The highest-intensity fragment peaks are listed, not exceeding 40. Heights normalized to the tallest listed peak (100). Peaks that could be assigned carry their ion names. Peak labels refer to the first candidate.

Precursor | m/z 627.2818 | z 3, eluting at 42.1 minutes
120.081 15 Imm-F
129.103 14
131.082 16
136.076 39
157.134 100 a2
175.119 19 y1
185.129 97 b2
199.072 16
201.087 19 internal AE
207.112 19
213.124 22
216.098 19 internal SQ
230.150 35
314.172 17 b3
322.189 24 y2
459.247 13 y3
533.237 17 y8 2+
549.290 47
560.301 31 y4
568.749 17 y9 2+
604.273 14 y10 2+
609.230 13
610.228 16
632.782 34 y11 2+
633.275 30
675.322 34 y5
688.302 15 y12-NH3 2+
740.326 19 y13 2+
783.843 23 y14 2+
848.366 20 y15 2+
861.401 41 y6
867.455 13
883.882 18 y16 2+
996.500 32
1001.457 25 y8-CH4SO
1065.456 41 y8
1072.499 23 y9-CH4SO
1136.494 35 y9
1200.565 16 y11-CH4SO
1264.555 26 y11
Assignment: LAESSQGAAGM[Oxidation]WDTHFR
Confidence in the match: secure, 98%
Theoretical neutral mass: 1878.8319 Da
Mass error: -4.4 ppm
Matched intensity: 71%
Source protein: DNA, SC011 (AO090011000362, Q2U0N8)
Location: 697-713
Organism: Aspergillus oryzae

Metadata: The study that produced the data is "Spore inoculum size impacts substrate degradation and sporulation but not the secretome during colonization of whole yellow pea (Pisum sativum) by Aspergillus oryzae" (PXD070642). Organisms in this study: Lathyrus oleraceus and Aspergillus oryzae RIB40. Recorded for this sample: material: aqueous extract of colonized pea; time: 7 days; medium: whole yellow pea (solid-state fermentation). Peptides were produced with trypsin as the protease. The instrument used was Orbitrap Exploris 480.